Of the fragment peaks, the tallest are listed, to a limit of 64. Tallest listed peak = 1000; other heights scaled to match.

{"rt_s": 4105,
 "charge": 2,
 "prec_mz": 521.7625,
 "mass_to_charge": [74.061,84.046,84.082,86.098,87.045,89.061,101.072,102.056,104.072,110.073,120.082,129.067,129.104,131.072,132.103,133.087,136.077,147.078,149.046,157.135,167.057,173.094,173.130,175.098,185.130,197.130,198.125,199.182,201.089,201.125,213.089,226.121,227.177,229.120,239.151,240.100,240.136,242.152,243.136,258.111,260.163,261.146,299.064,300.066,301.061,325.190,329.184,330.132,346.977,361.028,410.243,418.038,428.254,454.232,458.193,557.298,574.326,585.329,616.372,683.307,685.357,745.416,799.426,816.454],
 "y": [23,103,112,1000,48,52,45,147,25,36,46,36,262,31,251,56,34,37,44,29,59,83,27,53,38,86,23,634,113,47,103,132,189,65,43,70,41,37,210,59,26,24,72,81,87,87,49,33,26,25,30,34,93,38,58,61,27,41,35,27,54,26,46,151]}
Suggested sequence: AEEQPQVEL
How sure: 99%
PTMs: none | Chemical formula: C44H71N11O18 | Share of listed intensity explained: 39% | Backbone bonds with an ion: 6 of 8 | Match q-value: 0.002 | Source protein: Chloride intracellular channel protein 1 (CLIC1, O00299) | Protein positions: 2-10 | Observed mass: 1041.510 Da | Order taken from the database: A1-E2, P5-Q6
Peaks accounted for: {"132.10": "y(1)", "261.15": "y(2)", "585.33": "y(5)", "201.09": "b(2)", "330.13": "b(3)", "458.19": "b(4)", "683.31": "b(6)", "243.14": "y(2)-H2O", "173.09": "a(2)", "325.19": "int(PQV)", "454.23": "int(PQVE)", "84.05": "imm. E-H2O", "86.10": "imm. L/I", "101.07": "imm. Q", "102.06": "imm. E"}

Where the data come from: The sample derives from Homo sapiens. Sample conditions: strain: HAP1; material: cultured cells; extract: HLA class I immunopeptides (W6/32 immunoprecipitation). Protease: none. Fragmentation: HCD; instrument: Q Exactive HF.